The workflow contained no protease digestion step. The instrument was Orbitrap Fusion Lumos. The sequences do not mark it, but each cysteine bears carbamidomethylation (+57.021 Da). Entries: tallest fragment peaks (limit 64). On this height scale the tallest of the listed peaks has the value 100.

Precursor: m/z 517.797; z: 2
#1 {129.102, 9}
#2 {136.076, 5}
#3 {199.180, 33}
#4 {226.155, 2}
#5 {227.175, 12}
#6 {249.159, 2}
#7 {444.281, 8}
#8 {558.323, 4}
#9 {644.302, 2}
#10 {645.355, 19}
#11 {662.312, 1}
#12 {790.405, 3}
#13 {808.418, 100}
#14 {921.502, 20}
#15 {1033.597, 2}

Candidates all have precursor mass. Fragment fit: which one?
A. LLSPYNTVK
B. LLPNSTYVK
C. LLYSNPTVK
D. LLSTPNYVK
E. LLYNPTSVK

C fits best. Match counts for b and y ions: 3 for A, 3 for B, 6 for C, 3 for D and 4 for E.

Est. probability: 0.99
Peak assignments: 129.10 = y1-H2O, 136.08 = imm. Y, 199.18 = a2, 227.18 = b2, 444.28 = y4, 558.32 = y5, 645.36 = y6, 790.41 = y7-H2O, 808.42 = y7, 921.50 = y8